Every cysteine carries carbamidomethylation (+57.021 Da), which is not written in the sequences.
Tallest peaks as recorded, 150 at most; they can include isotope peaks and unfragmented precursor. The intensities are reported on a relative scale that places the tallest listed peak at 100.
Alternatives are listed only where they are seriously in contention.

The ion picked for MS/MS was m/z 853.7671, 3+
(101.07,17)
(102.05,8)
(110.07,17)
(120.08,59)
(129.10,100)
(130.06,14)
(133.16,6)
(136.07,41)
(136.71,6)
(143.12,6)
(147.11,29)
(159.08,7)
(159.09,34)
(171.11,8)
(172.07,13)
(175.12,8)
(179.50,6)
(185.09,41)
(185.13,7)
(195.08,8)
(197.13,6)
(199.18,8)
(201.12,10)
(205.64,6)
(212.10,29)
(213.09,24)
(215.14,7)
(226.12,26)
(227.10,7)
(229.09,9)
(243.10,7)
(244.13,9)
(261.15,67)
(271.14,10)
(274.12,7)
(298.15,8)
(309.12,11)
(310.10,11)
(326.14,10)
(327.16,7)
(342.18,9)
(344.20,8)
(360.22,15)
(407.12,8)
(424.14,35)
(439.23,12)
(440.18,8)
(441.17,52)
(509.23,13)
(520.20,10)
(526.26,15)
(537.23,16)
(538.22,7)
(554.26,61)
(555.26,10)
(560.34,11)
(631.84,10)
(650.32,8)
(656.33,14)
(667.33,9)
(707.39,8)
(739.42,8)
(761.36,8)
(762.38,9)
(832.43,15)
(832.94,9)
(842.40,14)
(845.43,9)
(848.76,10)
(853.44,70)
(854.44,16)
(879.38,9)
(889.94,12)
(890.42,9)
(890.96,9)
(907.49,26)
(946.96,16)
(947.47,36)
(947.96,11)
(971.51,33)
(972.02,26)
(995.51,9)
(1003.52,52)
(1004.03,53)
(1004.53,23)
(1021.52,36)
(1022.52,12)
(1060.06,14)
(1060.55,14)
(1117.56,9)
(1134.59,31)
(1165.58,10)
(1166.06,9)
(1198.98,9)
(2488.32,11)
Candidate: DPNNLLNDWSQKLNSLM[Oxidation]SLVNK
P(correct): 99%
Next best: none in contention
Chemical formula: C110H179N31O37S; Intensity explained: 59%; Cleavages seen: 13 of 21; From protein: 26S proteasome non-ATPase regulatory subunit 12 (PSMD12, O00232); Location: 420-441
What each peak is: [(101.07, "immonium Q"), (129.10, "y1-H2O+"), (147.11, "y1+"), (159.09, "immonium W"), (185.09, "a2+"), (195.08, "b2-H2O+"), (201.12, "int. SL"), (212.10, "int. PN"), (213.09, "b2+"), (229.09, "int. NN"), (244.13, "y2-NH3+"), (261.15, "y2+"), (274.12, "int. WS"), (309.12, "b3-H2O+"), (310.10, "b3-NH3+"), (326.14, "int. PNN"), (342.18, "int. NNL"), (360.22, "y3+"), (424.14, "b4-NH3+"), (439.23, "int. PNNL"), (441.17, "b4+"), (526.26, "a5+"), (537.23, "b5-NH3+"), (554.26, "b5+"), (555.26, "b5+ M+1"), (560.34, "y5+"), (650.32, "b6-NH3+"), (667.33, "b6+"), (761.36, "b13-NH3++"), (832.43, "y14++"), (832.94, "y14++ M+1"), (879.38, "b8-NH3+"), (889.94, "y15++"), (907.49, "y8+"), (946.96, "y16++"), (1003.52, "y17++"), (1004.03, "y17++ M+1"), (1004.53, "y17++ M+2"), (1021.52, "y9+"), (1022.52, "y9+ M+1"), (1060.06, "y18++"), (1134.59, "y10+"), (1165.58, "y20-NH3++")]

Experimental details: In terms of species, the sample is from Homo sapiens. Experimental condition: material: ejaculated spermatozoa. The protease used was trypsin. Fragmentation | HCD.